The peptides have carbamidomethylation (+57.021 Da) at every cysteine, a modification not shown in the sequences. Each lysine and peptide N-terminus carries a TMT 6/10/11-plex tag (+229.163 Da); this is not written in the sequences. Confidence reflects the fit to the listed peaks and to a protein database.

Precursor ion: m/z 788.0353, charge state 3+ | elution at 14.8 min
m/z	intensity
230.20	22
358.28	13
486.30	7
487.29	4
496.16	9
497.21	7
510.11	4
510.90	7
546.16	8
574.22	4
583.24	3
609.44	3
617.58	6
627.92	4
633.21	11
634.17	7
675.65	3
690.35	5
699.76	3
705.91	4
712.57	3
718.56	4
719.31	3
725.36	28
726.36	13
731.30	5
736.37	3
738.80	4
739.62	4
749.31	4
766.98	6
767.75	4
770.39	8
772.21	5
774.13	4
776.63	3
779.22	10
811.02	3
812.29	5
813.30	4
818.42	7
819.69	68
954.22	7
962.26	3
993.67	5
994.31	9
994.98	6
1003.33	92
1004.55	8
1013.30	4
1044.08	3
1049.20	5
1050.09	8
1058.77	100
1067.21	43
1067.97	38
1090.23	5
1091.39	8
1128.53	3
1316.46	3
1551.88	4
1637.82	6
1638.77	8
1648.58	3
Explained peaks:
230.20  y2
358.28  y3
725.36  y7
812.29  y8
1013.30  y10
1128.53  y11
486.30  b3
633.21  b4
690.35  b5
818.42  b6
574.22  b11^2+
1637.82  b16
819.69  b16^2+
1003.33  b20^2+
1067.21  b21^2+
766.98  b15-H2O^2+
994.31  b20-H2O^2+
726.36  y7 isotope
Candidates, best first:
* NAAFGQSGGAGSDSNSPGNVQPN (0.90)
Mods: only the fixed ones
Calculated mass: 2361.0784 Da
Explained intensity: 49%
Protein match: YTH domain-containing family protein 1 (YTHDF1, Q9BYJ9)
Location: 335-357
Protein's organism: Homo sapiens
Specificity: one end was not made by the enzyme

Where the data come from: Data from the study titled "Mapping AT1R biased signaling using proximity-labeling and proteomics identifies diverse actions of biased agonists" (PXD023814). organism=Homo sapiens. The sample: material: cells (streptavidin-enriched proximity-labeled proteins); genotype: doxycycline-inducible AT1R-APEX overexpression; extract: biotin-streptavidin enrichment; method: TMT multiplexed labeling, Orbitrap. Proteins were digested with trypsin. Fragmented using CID. Fragment m/z values are accurate only to about 0.5.